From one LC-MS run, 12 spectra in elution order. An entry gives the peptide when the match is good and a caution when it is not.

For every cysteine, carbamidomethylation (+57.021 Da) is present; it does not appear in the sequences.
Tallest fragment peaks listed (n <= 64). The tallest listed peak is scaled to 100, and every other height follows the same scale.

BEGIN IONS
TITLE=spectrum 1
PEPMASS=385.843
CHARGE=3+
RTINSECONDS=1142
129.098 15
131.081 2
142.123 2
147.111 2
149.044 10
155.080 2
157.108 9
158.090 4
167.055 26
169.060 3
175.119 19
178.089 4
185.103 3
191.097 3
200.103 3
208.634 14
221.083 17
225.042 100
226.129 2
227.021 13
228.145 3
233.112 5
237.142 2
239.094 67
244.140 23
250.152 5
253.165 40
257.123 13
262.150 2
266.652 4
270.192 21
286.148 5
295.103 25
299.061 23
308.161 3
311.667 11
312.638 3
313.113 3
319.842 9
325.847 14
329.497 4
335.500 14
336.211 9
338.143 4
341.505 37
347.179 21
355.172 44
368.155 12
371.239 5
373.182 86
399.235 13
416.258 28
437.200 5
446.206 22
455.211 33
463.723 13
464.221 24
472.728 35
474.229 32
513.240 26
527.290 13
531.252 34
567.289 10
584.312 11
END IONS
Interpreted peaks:
m/z 373.182: y_3-98
m/z 253.165: b_2-17
m/z 472.728: y_8-98^2
m/z 531.252: y_5-98
m/z 474.229: y_4-98
m/z 244.140: y_2-98
m/z 270.192: b_2
m/z 175.119: y_1
m/z 399.235: b_3
m/z 527.290: b_4
m/z 584.312: b_5
m/z 567.289: b_5-17
m/z 157.108: y_1-18
m/z 371.239: a_3
m/z 158.090: y_1-17
Best hit: LREQGTES[+79.9663]R - 85% or LREQGT[+79.9663]ESR - 10%
Same sequence; the site is what is uncertain.
Cleavages seen: 5 of 8
Protein: Lamina-associated polypeptide 2, isoform alpha (TMPO, P42166)

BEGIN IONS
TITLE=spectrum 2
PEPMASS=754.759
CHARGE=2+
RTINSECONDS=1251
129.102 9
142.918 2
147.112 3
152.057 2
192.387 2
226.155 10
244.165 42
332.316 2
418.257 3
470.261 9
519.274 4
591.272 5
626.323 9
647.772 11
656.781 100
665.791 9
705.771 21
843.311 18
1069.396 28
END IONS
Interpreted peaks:
m/z 244.165: y_2
m/z 705.771: precursor-98^2
m/z 226.155: y_2-18
m/z 470.261: y_4
m/z 626.323: y_6-98
m/z 129.102: y_1-18
m/z 147.112: y_1
Best hit: GRS[+79.9663]ECDSS[+79.9663]PEPK - 60% or GRS[+79.9663]ECDS[+79.9663]SPEPK - 20% or GRSECDS[+79.9663]S[+79.9663]PEPK - 10%
Same sequence; the site is what is uncertain.
Protein: Serine/arginine repetitive matrix protein 2 (SRRM2, Q9UQ35)

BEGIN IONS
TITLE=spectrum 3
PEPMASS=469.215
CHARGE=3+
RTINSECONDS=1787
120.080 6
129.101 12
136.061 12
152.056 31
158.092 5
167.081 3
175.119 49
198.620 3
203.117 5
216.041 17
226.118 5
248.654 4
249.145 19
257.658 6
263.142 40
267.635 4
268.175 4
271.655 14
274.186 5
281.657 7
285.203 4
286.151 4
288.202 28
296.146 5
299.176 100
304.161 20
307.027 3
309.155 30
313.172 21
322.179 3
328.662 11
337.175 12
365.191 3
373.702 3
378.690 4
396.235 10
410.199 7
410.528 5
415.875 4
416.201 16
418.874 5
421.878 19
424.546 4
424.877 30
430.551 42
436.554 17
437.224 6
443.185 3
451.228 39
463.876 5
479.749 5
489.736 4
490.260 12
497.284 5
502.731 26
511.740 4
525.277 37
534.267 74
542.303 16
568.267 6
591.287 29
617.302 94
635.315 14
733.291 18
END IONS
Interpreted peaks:
m/z 534.267: y_4-98
m/z 175.119: y_1
m/z 263.142: b_4-17^2
m/z 451.228: y_3
m/z 525.277: b_4-17
m/z 304.161: y_2
m/z 733.291: y_5
m/z 436.554: precursor-98^3
m/z 542.303: b_4
m/z 635.315: y_5-98
m/z 271.655: b_4^2
m/z 337.175: b_5^2
m/z 328.662: b_5-17^2
m/z 396.235: b_3-17
m/z 120.080: F immonium
m/z 158.092: y_1-17
m/z 226.118: y_3^2
m/z 267.635: y_4-98^2
m/z 378.690: b_6-18^2
m/z 268.175: b_2-17
m/z 285.203: b_2
m/z 286.151: y_2-18
m/z 198.620: b_3-17^2
Best hit: KRQEMTT[+79.9663]FER - 95%
Cleavages seen: 6 of 9
Protein: Germinal center-associated signaling and motility-like protein (GCSAML, Q5JQS6)

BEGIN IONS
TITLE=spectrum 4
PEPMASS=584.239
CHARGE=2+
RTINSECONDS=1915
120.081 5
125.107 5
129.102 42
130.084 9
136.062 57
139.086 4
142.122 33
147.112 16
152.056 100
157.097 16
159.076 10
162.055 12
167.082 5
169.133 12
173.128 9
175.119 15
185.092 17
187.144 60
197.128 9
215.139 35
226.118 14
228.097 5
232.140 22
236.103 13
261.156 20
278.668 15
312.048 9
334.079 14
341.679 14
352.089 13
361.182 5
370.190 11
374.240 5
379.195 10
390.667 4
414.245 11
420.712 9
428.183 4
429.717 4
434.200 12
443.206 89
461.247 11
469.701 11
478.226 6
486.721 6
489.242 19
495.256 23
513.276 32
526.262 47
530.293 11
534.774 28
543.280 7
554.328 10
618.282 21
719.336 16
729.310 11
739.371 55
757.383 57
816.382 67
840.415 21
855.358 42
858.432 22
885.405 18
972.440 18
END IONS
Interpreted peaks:
m/z 187.144: a_2
m/z 855.358: y_8-98
m/z 129.102: y_1-18
m/z 215.139: b_2
m/z 261.156: y_2
m/z 147.112: y_1
m/z 530.293: y_5-98
m/z 729.310: y_6
m/z 130.084: y_1-17
m/z 197.128: b_2-18
m/z 374.240: y_3
m/z 428.183: y_8-98^2
Best hit: LTGS[+79.9663]TSS[+79.9663]LNK - 50% or LTGS[+79.9663]TS[+79.9663]SLNK - 35% or LTGS[+79.9663]T[+79.9663]SSLNK - 5%
Same sequence; the site is what is uncertain.
Protein: Exocyst complex component 1 (EXOC1, Q9NV70)

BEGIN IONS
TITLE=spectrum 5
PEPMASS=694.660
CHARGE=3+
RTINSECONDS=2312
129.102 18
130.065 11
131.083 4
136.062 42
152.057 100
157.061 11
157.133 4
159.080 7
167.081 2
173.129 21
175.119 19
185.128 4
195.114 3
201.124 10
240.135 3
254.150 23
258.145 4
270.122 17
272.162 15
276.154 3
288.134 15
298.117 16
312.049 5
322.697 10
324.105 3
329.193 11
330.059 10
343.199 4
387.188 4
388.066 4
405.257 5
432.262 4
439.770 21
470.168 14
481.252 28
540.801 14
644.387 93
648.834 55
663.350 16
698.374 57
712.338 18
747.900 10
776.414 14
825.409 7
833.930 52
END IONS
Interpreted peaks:
m/z 644.387: y_5
m/z 254.150: b_3-18
m/z 175.119: y_1
m/z 712.338: y_13^2
m/z 663.350: y_13-98^2
m/z 272.162: b_3
m/z 322.697: y_5^2
m/z 825.409: y_6
m/z 131.083: a_2
m/z 343.199: b_4
Best hit: ASIANSDGPTAGSQT[+79.9663]PPFKR - 80% or ASIANSDGPTAGS[+79.9663]QTPPFKR - 5%
Same sequence; the site is what is uncertain.
Protein: Phosphatase and actin regulator 2 (PHACTR2, O75167)

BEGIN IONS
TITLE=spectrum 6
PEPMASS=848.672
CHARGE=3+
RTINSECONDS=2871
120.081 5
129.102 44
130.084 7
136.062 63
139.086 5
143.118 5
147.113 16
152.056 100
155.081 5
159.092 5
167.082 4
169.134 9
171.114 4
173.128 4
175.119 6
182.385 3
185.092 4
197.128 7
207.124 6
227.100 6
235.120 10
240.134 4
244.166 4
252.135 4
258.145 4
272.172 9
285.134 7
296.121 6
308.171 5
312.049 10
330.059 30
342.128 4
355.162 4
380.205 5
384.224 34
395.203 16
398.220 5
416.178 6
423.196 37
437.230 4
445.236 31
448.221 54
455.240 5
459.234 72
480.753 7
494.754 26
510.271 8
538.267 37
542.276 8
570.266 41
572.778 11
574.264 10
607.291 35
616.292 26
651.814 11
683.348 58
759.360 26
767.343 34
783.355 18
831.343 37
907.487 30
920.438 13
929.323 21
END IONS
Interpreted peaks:
m/z 459.234: b_8^2
m/z 683.348: b_6
m/z 448.221: y_4
m/z 129.102: y_1-18
m/z 570.266: b_5
m/z 831.343: y_8-98
m/z 423.196: b_4
m/z 538.267: b_10^2
m/z 384.224: y_4-64
m/z 616.292: b_12-98^2
m/z 759.360: b_15-98^2
m/z 494.754: b_9^2
m/z 929.323: y_8
m/z 147.113: y_1
m/z 395.203: a_4
m/z 572.778: b_11-98^2
m/z 651.814: b_13-98^2
m/z 574.264: y_6-98
m/z 235.120: internal PH
m/z 285.134: internal HF
m/z 130.084: y_1-17
m/z 207.124: internal PH-28
m/z 416.178: y_8-98^2
m/z 143.118: internal GL-28
m/z 398.220: internal LHF
m/z 155.081: internal PG
m/z 120.081: F immonium
m/z 308.171: internal GLH
m/z 455.240: internal GLHF
m/z 167.082: internal SP-18
m/z 258.145: a_3
m/z 185.092: internal SP
m/z 171.114: internal GL
Best hit: DGLHFLPHASS[+79.9663]SAQSPCGS[+79.9663]PGM[+15.9949]K - 50% or DGLHFLPHASSSAQS[+79.9663]PCGS[+79.9663]PGM[+15.9949]K - 25% or DGLHFLPHASSS[+79.9663]AQSPCGS[+79.9663]PGM[+15.9949]K - 15% or DGLHFLPHAS[+79.9663]SSAQSPCGS[+79.9663]PGM[+15.9949]K - 10%
Same sequence; the site is what is uncertain.
Protein: Girdin (CCDC88A, Q3V6T2)

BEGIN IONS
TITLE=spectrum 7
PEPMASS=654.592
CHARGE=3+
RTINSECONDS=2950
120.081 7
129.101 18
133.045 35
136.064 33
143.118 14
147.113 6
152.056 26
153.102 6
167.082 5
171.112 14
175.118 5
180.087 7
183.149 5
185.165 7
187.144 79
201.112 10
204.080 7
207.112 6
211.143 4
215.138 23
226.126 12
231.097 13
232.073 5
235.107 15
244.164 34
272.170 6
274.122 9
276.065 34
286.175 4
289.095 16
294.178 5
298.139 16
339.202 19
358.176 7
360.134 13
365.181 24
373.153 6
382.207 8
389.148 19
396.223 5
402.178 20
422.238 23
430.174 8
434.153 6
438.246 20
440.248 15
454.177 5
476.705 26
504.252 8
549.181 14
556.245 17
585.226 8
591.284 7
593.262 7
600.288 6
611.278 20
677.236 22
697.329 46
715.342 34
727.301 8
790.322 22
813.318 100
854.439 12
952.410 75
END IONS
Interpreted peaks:
m/z 813.318: y_7
m/z 715.342: y_7-98
m/z 244.164: y_2
m/z 276.065: b_2
m/z 790.322: b_6
m/z 677.236: b_5
m/z 402.178: internal LCQ
m/z 389.148: b_3
m/z 129.101: y_1-18
m/z 549.181: b_4
m/z 360.134: internal CAQ
m/z 585.226: y_5
m/z 358.176: y_7-98^2
m/z 147.113: y_1
m/z 434.153: internal CLC
Best hit: DCLCQLCAQPMSSS[+79.9663]PK - 70% or DCLCQLCAQPMS[+79.9663]SSPK - 15% or DCLCQLCAQPMSS[+79.9663]SPK - 10%
Same sequence; the site is what is uncertain.
Protein: Actin-binding LIM protein 1 (ABLIM1, O14639)

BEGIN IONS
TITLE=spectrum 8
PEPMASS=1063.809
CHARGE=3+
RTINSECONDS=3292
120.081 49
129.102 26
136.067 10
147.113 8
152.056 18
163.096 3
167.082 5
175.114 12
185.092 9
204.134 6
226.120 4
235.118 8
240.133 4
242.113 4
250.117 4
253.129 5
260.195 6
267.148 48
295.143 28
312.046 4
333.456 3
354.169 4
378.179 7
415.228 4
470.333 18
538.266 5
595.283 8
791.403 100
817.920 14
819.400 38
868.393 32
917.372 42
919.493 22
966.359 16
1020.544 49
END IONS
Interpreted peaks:
m/z 791.403: y_8
m/z 120.081: F immonium
m/z 1020.544: y_10
m/z 267.148: a_2
m/z 295.143: b_2
m/z 129.102: y_1-18
m/z 919.493: y_9
m/z 817.920: y_16^2
m/z 147.113: y_1
m/z 595.283: y_6
m/z 378.179: b_3-18
m/z 204.134: y_2
m/z 538.266: y_5
Best hit: FFTTGSDS[+79.9663]ESESSLSGEELVTKPVGGNYGK - 15% or FFTTGSDSESES[+79.9663]SLSGEELVTKPVGGNYGK - 15% or FFTTGSDSES[+79.9663]ESSLSGEELVTKPVGGNYGK - 15% or FFTTGS[+79.9663]DSESESSLSGEELVTKPVGGNYGK - 15%
Same sequence; the site is what is uncertain.

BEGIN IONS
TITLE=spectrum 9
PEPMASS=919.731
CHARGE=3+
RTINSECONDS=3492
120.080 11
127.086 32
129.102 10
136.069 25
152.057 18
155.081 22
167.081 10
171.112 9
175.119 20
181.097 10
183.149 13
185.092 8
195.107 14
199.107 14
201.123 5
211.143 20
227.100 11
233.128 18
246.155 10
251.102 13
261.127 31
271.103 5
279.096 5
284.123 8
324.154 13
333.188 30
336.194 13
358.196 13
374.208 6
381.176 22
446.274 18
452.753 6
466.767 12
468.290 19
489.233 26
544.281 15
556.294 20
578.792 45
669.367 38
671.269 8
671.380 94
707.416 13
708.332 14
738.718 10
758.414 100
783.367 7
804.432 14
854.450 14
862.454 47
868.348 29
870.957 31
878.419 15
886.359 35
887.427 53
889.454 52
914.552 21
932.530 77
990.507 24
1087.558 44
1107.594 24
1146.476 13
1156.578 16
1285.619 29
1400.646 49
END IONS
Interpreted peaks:
m/z 758.414: y_7
m/z 671.380: y_6
m/z 887.427: y_16-98^2
m/z 889.454: y_8
m/z 1400.646: y_13-98
m/z 578.792: y_11-98^2
m/z 1087.558: y_10
m/z 886.359: b_9
m/z 127.086: a_2
m/z 333.188: y_3
m/z 868.348: b_9-18
m/z 1285.619: y_12-98
m/z 489.233: internal PYID
m/z 990.507: y_9
m/z 155.081: b_2
m/z 381.176: b_4
m/z 175.119: y_1
m/z 446.274: y_4
m/z 1156.578: y_11-98
m/z 544.281: y_10^2
m/z 199.107: internal PT
m/z 1146.476: b_11
m/z 324.154: internal PPE
m/z 336.194: y_6^2
m/z 227.100: internal PE
m/z 167.081: internal SP-18
m/z 181.097: internal PT-18
m/z 246.155: y_2
m/z 171.112: internal PT-28
m/z 284.123: internal PEG
m/z 185.092: internal SP
m/z 374.208: internal PYI
m/z 201.123: internal LS
Best hit: GPPEGSETMPYIDES[+79.9663]PTMSPQLSAR - 99%
Cleavages seen: 13 of 24
Protein: Active breakpoint cluster region-related protein (ABR, Q12979)

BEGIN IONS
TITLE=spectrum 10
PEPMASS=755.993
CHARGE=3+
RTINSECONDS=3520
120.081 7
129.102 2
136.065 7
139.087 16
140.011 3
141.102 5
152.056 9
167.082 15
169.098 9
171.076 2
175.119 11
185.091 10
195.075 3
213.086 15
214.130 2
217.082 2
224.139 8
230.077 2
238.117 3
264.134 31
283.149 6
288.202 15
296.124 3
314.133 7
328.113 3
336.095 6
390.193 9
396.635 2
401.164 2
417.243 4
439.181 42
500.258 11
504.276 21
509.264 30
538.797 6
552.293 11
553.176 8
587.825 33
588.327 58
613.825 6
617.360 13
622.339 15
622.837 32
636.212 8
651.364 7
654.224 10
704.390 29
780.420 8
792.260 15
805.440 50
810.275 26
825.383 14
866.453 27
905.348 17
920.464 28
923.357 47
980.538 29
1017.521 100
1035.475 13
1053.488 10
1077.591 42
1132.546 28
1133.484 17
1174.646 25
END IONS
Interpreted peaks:
m/z 1017.521: y_9
m/z 805.440: y_7
m/z 923.357: b_9-98
m/z 509.264: y_9^2
m/z 704.390: y_6
m/z 1132.546: y_10
m/z 920.464: y_8
m/z 810.275: b_8-98
m/z 504.276: y_4
m/z 1133.484: precursor^2
m/z 213.086: internal DP
m/z 288.202: y_2
m/z 617.360: y_5
m/z 500.258: y_9-18^2
m/z 175.119: y_1
m/z 654.224: b_6
m/z 185.091: internal DP-28
m/z 553.176: b_5
m/z 636.212: b_6-18
m/z 314.133: internal PDT
m/z 283.149: b_3-98
m/z 417.243: y_3
m/z 328.113: internal DPD
m/z 296.124: internal PDT-18
m/z 401.164: internal PDTS
m/z 217.082: internal DT
m/z 214.130: b_2
Best hit: RGS[+79.9663]GDTSS[+79.9663]LIDPDTSLSELR - 60% or RGS[+79.9663]GDTS[+79.9663]SLIDPDTSLSELR - 35%
Same sequence; the site is what is uncertain.
Protein: Leucine-rich repeat flightless-interacting protein 2 (LRRFIP2, Q9Y608)

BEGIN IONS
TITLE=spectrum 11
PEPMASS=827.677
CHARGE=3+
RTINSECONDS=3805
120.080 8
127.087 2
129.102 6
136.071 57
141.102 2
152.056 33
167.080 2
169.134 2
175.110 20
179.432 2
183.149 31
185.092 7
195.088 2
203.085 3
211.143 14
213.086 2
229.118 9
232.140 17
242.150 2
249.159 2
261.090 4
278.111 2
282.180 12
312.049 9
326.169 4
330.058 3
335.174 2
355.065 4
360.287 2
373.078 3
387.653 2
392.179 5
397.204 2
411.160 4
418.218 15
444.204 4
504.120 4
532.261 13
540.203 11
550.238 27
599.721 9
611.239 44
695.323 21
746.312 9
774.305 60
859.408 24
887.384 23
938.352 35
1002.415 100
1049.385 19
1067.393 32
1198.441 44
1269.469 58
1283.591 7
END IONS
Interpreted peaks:
m/z 1002.415: b_9
m/z 774.305: b_7
m/z 1269.469: y_9
m/z 611.239: b_6
m/z 1198.441: y_8
m/z 938.352: y_6
m/z 1067.393: y_7
m/z 183.149: internal PI-28
m/z 550.238: b_10^2
m/z 887.384: b_8
m/z 695.323: y_5
m/z 1049.385: y_7-18
m/z 232.140: y_2
m/z 418.218: y_3
m/z 211.143: internal PI
m/z 532.261: y_4
m/z 282.180: internal PIA
m/z 540.203: b_5
m/z 229.118: internal ID
m/z 599.721: y_8^2
m/z 746.312: a_7
m/z 185.092: internal DP-28
m/z 1283.591: b_12
m/z 392.179: internal YID
m/z 326.169: internal IDP
m/z 411.160: b_4
m/z 504.120: internal MEY[+79.9663]
m/z 261.090: internal ME
m/z 355.065: internal EY[+79.9663]-18
m/z 373.078: internal EY[+79.9663]
m/z 203.085: internal AM
m/z 195.088: b_2
m/z 397.204: internal DPIA
m/z 387.653: b_7^2
m/z 213.086: internal DP
m/z 278.111: internal YN
Best hit: HGSEEAYIDPIAMEY[+79.9663]YNWGR - 98%
Cleavages seen: 16 of 19
Protein: Linker for activation of T-cells family member 2 (LAT2, Q9GZY6)

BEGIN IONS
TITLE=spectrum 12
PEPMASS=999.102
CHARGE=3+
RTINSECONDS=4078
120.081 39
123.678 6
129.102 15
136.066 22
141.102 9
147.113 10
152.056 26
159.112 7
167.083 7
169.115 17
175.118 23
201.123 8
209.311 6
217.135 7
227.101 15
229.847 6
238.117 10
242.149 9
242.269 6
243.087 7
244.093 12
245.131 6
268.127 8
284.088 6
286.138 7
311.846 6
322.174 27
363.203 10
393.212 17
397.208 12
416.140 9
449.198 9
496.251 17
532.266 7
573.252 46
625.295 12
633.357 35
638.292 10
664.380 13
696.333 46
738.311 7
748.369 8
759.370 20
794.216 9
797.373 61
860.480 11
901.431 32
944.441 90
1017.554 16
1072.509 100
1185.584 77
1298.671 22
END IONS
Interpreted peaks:
m/z 1072.509: y_9
m/z 944.441: y_8
m/z 1185.584: y_10
m/z 797.373: y_7
m/z 696.333: y_6
m/z 573.252: b_5-98
m/z 120.081: F immonium
m/z 175.118: y_1
m/z 1298.671: y_11
m/z 496.251: y_4
m/z 227.101: internal PE
m/z 625.295: y_5
m/z 244.093: internal EN
m/z 242.149: internal LQ
m/z 416.140: internal NEGD
Best hit: KS[+79.9663]PM[+15.9949]MPENAENEGDALLQFTAEFSSR - 45% or KS[+79.9663]PMM[+15.9949]PENAENEGDALLQFTAEFSSR - 45%
Same sequence; the site is what is uncertain.
Protein: FAS-associated factor 1 (FAF1, Q9UNN5)

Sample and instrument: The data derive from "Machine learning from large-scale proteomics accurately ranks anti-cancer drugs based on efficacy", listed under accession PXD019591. Species of origin: Homo sapiens. Sample conditions: material: cancer cell line. The enzyme used for digestion was trypsin. Analysis was carried out on Q Exactive Plus.